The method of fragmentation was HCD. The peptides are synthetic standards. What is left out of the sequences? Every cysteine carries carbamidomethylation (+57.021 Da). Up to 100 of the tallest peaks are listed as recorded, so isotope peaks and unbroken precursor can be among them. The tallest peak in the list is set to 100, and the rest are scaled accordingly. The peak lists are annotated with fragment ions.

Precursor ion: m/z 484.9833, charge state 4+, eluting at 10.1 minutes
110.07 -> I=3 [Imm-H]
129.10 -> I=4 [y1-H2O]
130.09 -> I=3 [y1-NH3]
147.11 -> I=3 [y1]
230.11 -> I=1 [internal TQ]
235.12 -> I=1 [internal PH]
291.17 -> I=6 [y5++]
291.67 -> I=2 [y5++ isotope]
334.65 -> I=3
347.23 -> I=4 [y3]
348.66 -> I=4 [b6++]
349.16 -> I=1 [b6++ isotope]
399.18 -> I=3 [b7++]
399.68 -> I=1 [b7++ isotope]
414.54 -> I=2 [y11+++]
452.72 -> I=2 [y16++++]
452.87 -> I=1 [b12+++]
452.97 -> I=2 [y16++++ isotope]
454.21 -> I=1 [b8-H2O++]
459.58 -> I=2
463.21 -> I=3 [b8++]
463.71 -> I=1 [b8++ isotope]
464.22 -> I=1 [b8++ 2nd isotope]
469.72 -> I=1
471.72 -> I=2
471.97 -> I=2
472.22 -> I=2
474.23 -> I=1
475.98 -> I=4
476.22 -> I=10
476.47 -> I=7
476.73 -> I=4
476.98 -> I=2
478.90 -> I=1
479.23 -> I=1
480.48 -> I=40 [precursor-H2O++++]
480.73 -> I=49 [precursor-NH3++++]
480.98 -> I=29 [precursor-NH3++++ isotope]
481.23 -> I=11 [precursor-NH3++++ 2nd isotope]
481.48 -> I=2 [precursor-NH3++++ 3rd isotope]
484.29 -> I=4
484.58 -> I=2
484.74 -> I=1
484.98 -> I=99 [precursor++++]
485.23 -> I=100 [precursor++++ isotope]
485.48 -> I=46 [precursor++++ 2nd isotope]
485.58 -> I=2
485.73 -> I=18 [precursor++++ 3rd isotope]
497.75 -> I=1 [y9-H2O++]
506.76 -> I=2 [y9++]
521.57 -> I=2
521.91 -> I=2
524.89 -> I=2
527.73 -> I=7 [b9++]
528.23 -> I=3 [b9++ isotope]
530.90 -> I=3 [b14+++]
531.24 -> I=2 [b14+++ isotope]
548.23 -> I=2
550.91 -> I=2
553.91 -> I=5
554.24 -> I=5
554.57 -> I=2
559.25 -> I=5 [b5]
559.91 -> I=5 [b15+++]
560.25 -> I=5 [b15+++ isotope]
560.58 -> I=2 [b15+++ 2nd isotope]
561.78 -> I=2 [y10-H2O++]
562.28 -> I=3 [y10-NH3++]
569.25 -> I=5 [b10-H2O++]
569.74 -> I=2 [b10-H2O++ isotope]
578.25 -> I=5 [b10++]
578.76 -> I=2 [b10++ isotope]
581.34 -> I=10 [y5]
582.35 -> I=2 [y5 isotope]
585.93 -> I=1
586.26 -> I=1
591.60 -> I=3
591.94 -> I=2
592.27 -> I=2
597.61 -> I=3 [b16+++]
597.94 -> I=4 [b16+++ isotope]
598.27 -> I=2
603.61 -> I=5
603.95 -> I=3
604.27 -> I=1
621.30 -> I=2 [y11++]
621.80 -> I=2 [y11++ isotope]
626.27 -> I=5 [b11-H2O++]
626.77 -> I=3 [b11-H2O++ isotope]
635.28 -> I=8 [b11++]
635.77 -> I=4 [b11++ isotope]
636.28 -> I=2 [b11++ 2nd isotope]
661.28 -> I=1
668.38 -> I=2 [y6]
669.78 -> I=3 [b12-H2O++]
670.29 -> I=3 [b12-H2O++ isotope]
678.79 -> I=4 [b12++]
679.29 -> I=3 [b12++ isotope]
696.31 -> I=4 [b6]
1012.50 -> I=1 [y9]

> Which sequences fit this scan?
ERSGEHTQETNSPHSLK
Certainty: 0.99
Other possibilities: nothing close